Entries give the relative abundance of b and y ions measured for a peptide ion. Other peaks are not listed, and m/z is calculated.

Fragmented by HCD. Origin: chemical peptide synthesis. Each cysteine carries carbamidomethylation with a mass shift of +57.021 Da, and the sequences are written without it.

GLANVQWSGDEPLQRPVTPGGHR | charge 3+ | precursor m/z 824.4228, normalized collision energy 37
171.11 Th / 557 <b2>
175.12 Th / 739 <y1>
242.15 Th / 295 <b3>
312.18 Th / 57 <y2>
356.19 Th / 182 <b4>
455.26 Th / 193 <b5>
488.78 Th / 34 <y9^2>
523.27 Th / 307 <y5>
583.32 Th / 45 <b6>
624.32 Th / 114 <y6>
657.87 Th / 909 <y12^2>
722.39 Th / 1000 <y13^2>
723.39 Th / 511 <y7>
779.91 Th / 57 <y14^2>
808.42 Th / 284 <y15^2>
820.44 Th / 568 <y8>
851.93 Th / 716 <y16^2>
944.97 Th / 580 <y17^2>
1009.00 Th / 420 <y18^2>
1058.54 Th / 125 <y19^2>
1115.56 Th / 91 <y20^2>
1151.08 Th / 68 <y21^2>

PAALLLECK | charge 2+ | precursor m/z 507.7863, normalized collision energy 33
147.11 Th / 300 <y1>
169.10 Th / 1000 <b2>
240.13 Th / 1000 <b3>
307.14 Th / 890 <y2>
353.22 Th / 410 <b4>
436.19 Th / 320 <y3>
466.30 Th / 200 <b5>
549.27 Th / 550 <y4>
579.39 Th / 70 <b6>
662.35 Th / 650 <y5>
708.43 Th / 50 <b7>
775.44 Th / 410 <y6>
846.48 Th / 1000 <y7>
868.46 Th / 20 <b8>
917.51 Th / 860 <y8>

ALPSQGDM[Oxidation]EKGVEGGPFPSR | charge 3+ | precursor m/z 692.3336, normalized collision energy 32
175.12 Th / 105 <y1>
185.13 Th / 263 <b2>
302.17 Th / 123 <y5^2>
359.20 Th / 333 <y3>
506.27 Th / 105 <y4>
565.80 Th / 123 <y11^2>
603.32 Th / 246 <y5>
660.35 Th / 175 <y6>
703.84 Th / 175 <y13^2>
717.37 Th / 650 <y7>
789.86 Th / 456 <y15^2>
846.41 Th / 527 <y8>
853.89 Th / 263 <y16^2>
897.41 Th / 825 <y17^2>
945.48 Th / 140 <y9>
945.94 Th / 1000 <y18^2>
1002.50 Th / 509 <y10>
1130.60 Th / 70 <y11>
1259.64 Th / 53 <y12>

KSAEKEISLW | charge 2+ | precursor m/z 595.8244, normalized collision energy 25
205.10 Th / 960 <y1>
216.13 Th / 80 <b2>
287.17 Th / 30 <b3>
318.18 Th / 340 <y2>
393.72 Th / 70 <b7^2>
405.21 Th / 80 <y3>
416.21 Th / 120 <b4>
437.24 Th / 170 <b8^2>
493.78 Th / 1000 <b9^2>
518.30 Th / 30 <y4>
544.31 Th / 90 <b5>
647.34 Th / 20 <y5>
673.35 Th / 80 <b6>
775.43 Th / 60 <y6>
786.44 Th / 230 <b7>
873.47 Th / 270 <b8>
904.48 Th / 30 <y7>
975.51 Th / 120 <y8>
986.55 Th / 490 <b9>
1062.55 Th / 320 <y9>

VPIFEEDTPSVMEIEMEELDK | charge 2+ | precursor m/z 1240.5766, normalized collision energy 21
147.11 Th / 69 <y1>
197.13 Th / 69 <b2>
375.22 Th / 80 <y3>
457.28 Th / 80 <b4>
586.32 Th / 172 <b5>
633.31 Th / 57 <y5>
715.37 Th / 195 <b6>
764.35 Th / 80 <y6>
830.39 Th / 368 <b7>
893.39 Th / 207 <y7>
931.44 Th / 655 <b8>
1085.97 Th / 241 <y18^2>
1115.53 Th / 69 <b10>
1135.52 Th / 149 <y9>
1191.04 Th / 322 <y20^2>
1214.59 Th / 149 <b11>
1266.56 Th / 138 <y10>
1549.71 Th / 1000 <y13>
1587.76 Th / 138 <b14>
1650.76 Th / 253 <y14>
1716.80 Th / 80 <b15>
1765.79 Th / 184 <y15>
1894.83 Th / 172 <y16>

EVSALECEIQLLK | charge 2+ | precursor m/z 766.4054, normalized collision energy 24
147.11 Th / 310 <y1>
229.12 Th / 280 <b2>
260.20 Th / 200 <y2>
316.15 Th / 110 <b3>
373.28 Th / 220 <y3>
387.19 Th / 210 <b4>
452.25 Th / 20 <y7^2>
500.27 Th / 170 <b5>
501.34 Th / 270 <y4>
516.77 Th / 30 <y8^2>
573.32 Th / 180 <y9^2>
608.83 Th / 40 <y10^2>
614.42 Th / 140 <y5>
629.31 Th / 80 <b6>
652.35 Th / 190 <y11^2>
701.88 Th / 20 <y12^2>
743.47 Th / 160 <y6>
789.34 Th / 20 <b7>
903.50 Th / 690 <y7>
918.39 Th / 40 <b8>
1031.47 Th / 50 <b9>
1032.54 Th / 1000 <y8>
1145.62 Th / 460 <y9>
1159.53 Th / 50 <b10>
1216.66 Th / 190 <y10>
1272.61 Th / 60 <b11>
1303.69 Th / 470 <y11>
1385.70 Th / 40 <b12>

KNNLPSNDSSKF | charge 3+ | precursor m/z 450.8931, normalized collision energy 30
166.09 Th / 1000 <y1>
243.15 Th / 188 <b2>
294.18 Th / 188 <y2>
327.68 Th / 42 <b6^2>
357.19 Th / 479 <b3>
381.21 Th / 167 <y3>
384.70 Th / 42 <b7^2>
441.20 Th / 271 <y8^2>
442.22 Th / 42 <b8^2>
468.25 Th / 396 <y4>
470.27 Th / 937 <b4>
567.32 Th / 83 <b5>
583.27 Th / 333 <y5>
593.30 Th / 104 <b11^2>
611.79 Th / 104 <y11^2>
654.36 Th / 125 <b6>
697.32 Th / 229 <y6>
784.35 Th / 229 <y7>
881.40 Th / 42 <y8>

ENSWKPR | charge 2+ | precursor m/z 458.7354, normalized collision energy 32
175.12 Th / 320 <y1>
244.09 Th / 90 <b2>
272.17 Th / 1000 <y2>
293.68 Th / 80 <y4^2>
331.12 Th / 30 <b3>
337.19 Th / 220 <y5^2>
394.21 Th / 180 <y6^2>
400.27 Th / 550 <y3>
586.35 Th / 400 <y4>
673.38 Th / 560 <y5>
787.42 Th / 50 <y6>

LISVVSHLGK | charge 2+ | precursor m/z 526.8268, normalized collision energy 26
147.11 Th / 50 <y1>
204.13 Th / 40 <y2>
227.18 Th / 270 <b2>
314.21 Th / 60 <b3>
317.22 Th / 10 <y3>
413.74 Th / 210 <y8^2>
454.28 Th / 30 <y4>
470.28 Th / 80 <y9^2>
541.31 Th / 100 <y5>
640.38 Th / 180 <y6>
739.45 Th / 90 <y7>
826.48 Th / 1000 <y8>
849.52 Th / 30 <b8>
939.56 Th / 30 <y9>

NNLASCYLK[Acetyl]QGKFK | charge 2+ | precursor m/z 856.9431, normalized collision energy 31
147.11 Th / 60 <y1>
229.09 Th / 1000 <b2>
294.18 Th / 160 <y2>
342.18 Th / 650 <b3>
413.21 Th / 110 <b4>
422.28 Th / 40 <y3>
479.30 Th / 250 <y4>
500.25 Th / 30 <b5>
607.36 Th / 180 <y5>
650.84 Th / 80 <y10^2>
686.36 Th / 80 <y11^2>
742.90 Th / 90 <y12^2>
777.46 Th / 280 <y6>
799.92 Th / 30 <y13^2>
823.34 Th / 10 <b7>
890.55 Th / 170 <y7>
1053.61 Th / 200 <y8>
1213.64 Th / 250 <y9>
1300.67 Th / 620 <y10>
1371.71 Th / 580 <y11>
1484.79 Th / 100 <y12>

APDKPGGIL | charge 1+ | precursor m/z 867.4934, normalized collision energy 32
169.10 Th / 200 <b2>
284.12 Th / 310 <b3>
412.22 Th / 600 <b4>
456.28 Th / 1000 <y5>
509.27 Th / 100 <b5>
566.29 Th / 70 <b6>
584.38 Th / 360 <y6>
623.31 Th / 100 <b7>
699.40 Th / 100 <y7>
736.40 Th / 460 <b8>
796.46 Th / 160 <y8>

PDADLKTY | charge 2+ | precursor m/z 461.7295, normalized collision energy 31
182.08 Th / 520 <y1>
213.09 Th / 800 <b2>
283.13 Th / 560 <y2>
284.12 Th / 340 <b3>
371.19 Th / 190 <b7^2>
399.15 Th / 1000 <b4>
411.22 Th / 360 <y3>
512.24 Th / 300 <b5>
524.31 Th / 170 <y4>
639.33 Th / 80 <y5>
640.33 Th / 140 <b6>
710.37 Th / 210 <y6>
741.38 Th / 50 <b7>
825.40 Th / 260 <y7>

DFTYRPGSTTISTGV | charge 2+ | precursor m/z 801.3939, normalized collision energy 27
118.09 Th / 50 <y1>
175.11 Th / 370 <y2>
263.10 Th / 200 <b2>
276.16 Th / 460 <y3>
363.19 Th / 410 <y4>
364.15 Th / 160 <b3>
476.27 Th / 70 <y5>
513.24 Th / 20 <b9^2>
527.21 Th / 10 <b4>
563.76 Th / 180 <b10^2>
577.32 Th / 20 <y6>
620.30 Th / 150 <b11^2>
663.82 Th / 140 <b12^2>
670.35 Th / 10 <y13^2>
683.31 Th / 680 <b5>
714.34 Th / 50 <b13^2>
742.85 Th / 60 <b14^2>
780.37 Th / 10 <b6>
837.39 Th / 30 <b7>
919.47 Th / 230 <y10>
924.42 Th / 100 <b8>
1025.47 Th / 160 <b9>
1075.57 Th / 110 <y11>
1126.52 Th / 470 <b10>
1238.64 Th / 80 <y12>
1239.60 Th / 1000 <b11>
1326.63 Th / 430 <b12>
1339.69 Th / 50 <y13>
1427.68 Th / 60 <b13>
1484.70 Th / 40 <b14>

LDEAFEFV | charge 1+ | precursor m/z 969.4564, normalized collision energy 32
118.09 Th / 175 <y1>
229.12 Th / 1000 <b2>
265.15 Th / 719 <y2>
358.16 Th / 825 <b3>
429.20 Th / 965 <b4>
576.27 Th / 351 <b5>
705.31 Th / 228 <b6>